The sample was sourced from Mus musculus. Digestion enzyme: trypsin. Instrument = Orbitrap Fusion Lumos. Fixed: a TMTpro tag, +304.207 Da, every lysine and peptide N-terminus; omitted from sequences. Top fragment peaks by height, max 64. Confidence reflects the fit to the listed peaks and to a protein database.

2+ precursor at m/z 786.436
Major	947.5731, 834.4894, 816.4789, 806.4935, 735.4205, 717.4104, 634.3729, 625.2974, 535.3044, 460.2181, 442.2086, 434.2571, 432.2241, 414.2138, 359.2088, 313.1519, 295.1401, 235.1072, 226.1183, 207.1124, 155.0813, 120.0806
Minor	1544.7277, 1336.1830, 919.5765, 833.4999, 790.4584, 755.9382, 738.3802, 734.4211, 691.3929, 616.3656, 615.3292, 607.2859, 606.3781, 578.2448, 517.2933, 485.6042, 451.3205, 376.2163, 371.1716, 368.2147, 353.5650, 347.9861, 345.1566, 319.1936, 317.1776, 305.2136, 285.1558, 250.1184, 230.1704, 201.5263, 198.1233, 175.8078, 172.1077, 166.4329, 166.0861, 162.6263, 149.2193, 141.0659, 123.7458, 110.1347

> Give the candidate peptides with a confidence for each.
1. ETVTVLPGASFF (confident, 99%)

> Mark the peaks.
120.0806 immonium F, 155.0813 int(PG), 166.0861 y1, 207.1124 int(SF-CO), 226.1183 int(PGA), 235.1072 int(SF), 305.2136 intact tag, 313.1519 y2, 434.2571 b1, 460.2181 int(PGASF), 517.2933 b2-H2O, 535.3044 b2, 606.3781 a3, 607.2859 y6-H2O, 616.3656 b3-H2O, 625.2974 y6, 634.3729 b3, 717.4104 b4-H2O, 735.4205 b4, 738.3802 y7, 806.4935 a5, 816.4789 b5-H2O, 834.4894 b5, 919.5765 a6, 947.5731 b6